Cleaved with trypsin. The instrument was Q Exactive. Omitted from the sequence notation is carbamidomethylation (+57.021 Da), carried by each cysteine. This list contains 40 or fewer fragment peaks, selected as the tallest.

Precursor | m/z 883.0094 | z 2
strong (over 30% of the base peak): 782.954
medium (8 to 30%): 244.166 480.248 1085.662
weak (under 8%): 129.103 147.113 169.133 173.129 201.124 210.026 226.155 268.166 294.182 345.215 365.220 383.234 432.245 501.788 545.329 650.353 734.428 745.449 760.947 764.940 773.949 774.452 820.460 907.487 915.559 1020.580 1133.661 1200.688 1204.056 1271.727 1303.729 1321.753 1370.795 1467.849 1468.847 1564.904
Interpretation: SIPPVAN[Deamidated]GLGISILSTPK
Estimated probability: 0.99
Modifications: deamidation on N7
Chemical formula: C80H137N19O25
Error: +0.5 ppm
Explained intensity: 90%
Backbone bonds with an ion: 14 of 17
Matched peaks: y1+ = 147.113, y2+ = 244.166, y3+ = 345.215, y4+ = 432.245, y5+ = 545.329, y7+ = 745.449, y9+ = 915.559, y11+ = 1085.662, y12+ = 1200.688, y13+ = 1271.727, y14+ = 1370.795, y15+ = 1467.849, y15++ = 734.428, y16+ = 1564.904, y16++ = 782.954, b2+ = 201.124, b10+ = 907.487, b11+ = 1020.580, y1-H2O+ = 129.103, y2-H2O+ = 226.155, y16-H2O++ = 773.949, a2+ = 173.129, internal PVA = 268.166, internal PPV = 294.182, internal PPVA = 365.220, internal PPVAN[Deamidated] = 480.248, y16-H2O++ isotope = 774.452, y15+ isotope = 1468.847